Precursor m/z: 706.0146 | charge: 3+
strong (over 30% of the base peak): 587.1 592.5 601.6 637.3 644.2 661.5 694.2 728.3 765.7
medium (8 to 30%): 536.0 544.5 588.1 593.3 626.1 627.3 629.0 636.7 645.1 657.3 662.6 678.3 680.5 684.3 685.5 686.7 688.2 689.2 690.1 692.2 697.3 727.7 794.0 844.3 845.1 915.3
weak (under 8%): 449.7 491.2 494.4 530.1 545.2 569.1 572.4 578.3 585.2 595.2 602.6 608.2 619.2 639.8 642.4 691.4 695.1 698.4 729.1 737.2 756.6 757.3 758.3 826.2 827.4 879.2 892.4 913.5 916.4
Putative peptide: (+229.16)-NM(+15.99)PGLSAATLASLGGTSS(+79.97)R
Confidence: low
Other candidates: (+229.16)-NM(+15.99)PGLSAATLASLGGTS(+79.97)SR, low; (+229.16)-NM(+15.99)PGLSAATLASLGGT(+79.97)SSR, very low
Protein match: Leucine-rich repeat flightless-interacting protein 1 (LRRFIP1, Q32MZ4)
Position in protein: 99-117
Measured neutral mass: 2115.022 Da
Peak identities, assuming the first:
y4: 530.1
y5: 587.1
y6: 644.2
y7: 757.3
y9: 915.3
b2: 491.2
b10(2+): 601.6
b11(2+): 637.3
b12(2+): 680.5
b14(2+): 765.7
b15(2+): 794.0
y5-H2O: 569.1
y8 or b16(2+): 844.3

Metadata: The material is from Homo sapiens. Conditions of this sample: material: liver biopsy; clinical group: chronic hepatitis C virus infection; treatment: before and after direct-acting antiviral therapy mixed in TMT plex. The experiment used Orbitrap Fusion as its mass spectrometer. Fragment masses are of low resolution, good to about 0.5 m/z.